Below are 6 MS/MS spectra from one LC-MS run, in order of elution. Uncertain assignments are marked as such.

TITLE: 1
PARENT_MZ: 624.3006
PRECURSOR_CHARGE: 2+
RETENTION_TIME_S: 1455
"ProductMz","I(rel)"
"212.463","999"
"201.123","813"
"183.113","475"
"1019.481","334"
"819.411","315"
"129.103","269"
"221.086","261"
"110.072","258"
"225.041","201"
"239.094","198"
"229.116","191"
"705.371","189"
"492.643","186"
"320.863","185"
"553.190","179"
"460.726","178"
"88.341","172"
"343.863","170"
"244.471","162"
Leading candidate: EVAENC[Carbamidomethyl]K[Acetyl]DIK
Certainty: 0.90
Elemental formula: C51H86N14O20S
Bonds covered: 3 of 9
Assignments: y1-H2O at 129.103; a2 at 201.123; b2 at 229.116; y5 at 705.371; y6 at 819.411; y8 at 1019.481

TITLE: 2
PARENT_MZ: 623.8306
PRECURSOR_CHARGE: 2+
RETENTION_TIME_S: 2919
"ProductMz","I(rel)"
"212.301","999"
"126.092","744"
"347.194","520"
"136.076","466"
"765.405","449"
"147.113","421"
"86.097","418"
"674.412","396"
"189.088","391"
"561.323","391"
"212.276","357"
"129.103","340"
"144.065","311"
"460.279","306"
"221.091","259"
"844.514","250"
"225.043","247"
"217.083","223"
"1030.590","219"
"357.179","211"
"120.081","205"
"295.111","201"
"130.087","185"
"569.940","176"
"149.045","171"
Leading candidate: DTGEK[Acetyl]LTIAEK
Certainty: 0.99
Elemental formula: C53H91N13O21
Bonds covered: 7 of 10
Assignments: L/I immonium at 86.097; K(ac)-NH3 immonium at 126.092; y1-H2O at 129.103; y1-NH3 at 130.087; y1 at 147.113; a2 at 189.088; b2 at 217.083; y3 at 347.194; internal GEK[Acetyl] at 357.179; y4 at 460.279; y5 at 561.323; y6 at 674.412; y7 at 844.514; y9 at 1030.590

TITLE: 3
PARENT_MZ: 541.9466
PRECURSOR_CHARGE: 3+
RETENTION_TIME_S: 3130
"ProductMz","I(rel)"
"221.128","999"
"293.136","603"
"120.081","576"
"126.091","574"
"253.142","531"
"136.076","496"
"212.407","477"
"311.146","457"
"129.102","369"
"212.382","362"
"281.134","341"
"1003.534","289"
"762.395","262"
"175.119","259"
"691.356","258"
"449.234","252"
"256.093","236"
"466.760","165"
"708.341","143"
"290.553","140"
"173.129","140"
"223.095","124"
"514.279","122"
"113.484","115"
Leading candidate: TFDSAVAK[Acetyl]ALEHHR
Certainty: 0.90
Elemental formula: C71H110N22O22
Bonds covered: 6 of 13
Assignments: F immonium at 120.081; K(ac)-NH3 immonium at 126.091; y1 at 175.119; a2 at 221.128; y4-NH3²⁺ at 281.134; y3 at 449.234; y7²⁺ at 466.760; y5 at 691.356; y6 at 762.395; y8 at 1003.534

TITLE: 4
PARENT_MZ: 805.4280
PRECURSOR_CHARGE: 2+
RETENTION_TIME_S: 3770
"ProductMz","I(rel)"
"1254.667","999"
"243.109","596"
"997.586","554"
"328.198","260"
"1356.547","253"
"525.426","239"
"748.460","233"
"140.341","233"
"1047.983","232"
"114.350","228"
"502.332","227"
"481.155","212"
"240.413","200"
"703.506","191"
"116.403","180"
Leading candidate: GANLPC[Carbamidomethyl]PGK[Acetyl]VGSAALR
Certainty: 0.60
Assignments: b3 at 243.109; y10 at 997.586; y12 at 1254.667

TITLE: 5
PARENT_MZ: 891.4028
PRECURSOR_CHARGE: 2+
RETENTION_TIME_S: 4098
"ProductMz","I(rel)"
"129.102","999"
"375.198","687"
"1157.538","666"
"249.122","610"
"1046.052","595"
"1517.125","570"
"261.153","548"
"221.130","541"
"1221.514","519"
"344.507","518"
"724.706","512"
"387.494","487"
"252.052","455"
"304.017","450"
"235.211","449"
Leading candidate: TFTDHM[Oxidation]LMVEWNNK
Certainty: 0.60
Other possibilities: TFTDHMLM[Oxidation]VEWNNK - 0.30
Assignments (first sequence): y1-H2O at 129.102; a2 at 221.130; b2 at 249.122; y2 at 261.153; y3 at 375.198; b10 at 1221.514

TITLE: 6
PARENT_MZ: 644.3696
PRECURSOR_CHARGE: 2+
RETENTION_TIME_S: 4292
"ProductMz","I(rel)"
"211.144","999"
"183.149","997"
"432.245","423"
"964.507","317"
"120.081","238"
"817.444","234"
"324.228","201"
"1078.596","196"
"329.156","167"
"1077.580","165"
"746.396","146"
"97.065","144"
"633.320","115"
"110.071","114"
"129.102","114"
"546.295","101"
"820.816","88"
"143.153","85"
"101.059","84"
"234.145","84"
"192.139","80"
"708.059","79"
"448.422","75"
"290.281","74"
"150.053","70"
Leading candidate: PIIFALSNPTSK
Certainty: 0.90
Elemental formula: C60H98N14O17
Bonds covered: 7 of 11
Assignments: F immonium at 120.081; y1-H2O at 129.102; a2 at 183.149; b2 at 211.144; y2 at 234.145; b3 at 324.228; y4 at 432.245; y6 at 633.320; y7 at 746.396; y8 at 817.444; y9 at 964.507; y10 at 1077.580

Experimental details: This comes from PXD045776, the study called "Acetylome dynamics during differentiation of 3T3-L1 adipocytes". Species: Mus musculus. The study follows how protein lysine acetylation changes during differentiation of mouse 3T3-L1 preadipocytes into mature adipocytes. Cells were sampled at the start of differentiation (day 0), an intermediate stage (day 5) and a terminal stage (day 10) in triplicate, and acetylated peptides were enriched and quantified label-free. Experimental condition: strain: 3T3-L1; material: differentiating adipocyte cells; extract: acetyl-lysine peptide immunoaffinity enrichment. The digesting enzyme was trypsin. MS/MS acquired on Q Exactive HF.